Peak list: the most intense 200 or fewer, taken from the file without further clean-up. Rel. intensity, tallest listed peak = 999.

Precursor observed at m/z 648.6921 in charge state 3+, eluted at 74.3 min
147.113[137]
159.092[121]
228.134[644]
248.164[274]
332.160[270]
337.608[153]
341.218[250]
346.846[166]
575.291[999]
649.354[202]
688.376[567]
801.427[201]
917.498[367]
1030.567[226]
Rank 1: LNLEPSFILTQLGWNAK
ID confidence: 99%
Chemical formula: C91H142N22O25 | Precursor error: +1.5 ppm | Matched intensity: 70% | Backbone bonds with an ion: 6 of 16 | Precursor neutral mass: 1943.054 Da
Assigned peaks: 147.113: y1+, 159.092: Imm-W, 228.134: b2+, 332.160: PSF internal, 341.218: b3+, 575.291: y5+, 688.376: y6+, 1030.567: y9+

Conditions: The proteins had been digested by trypsin. Mass spectrometer: Q Exactive HF. Fragmentation method: HCD.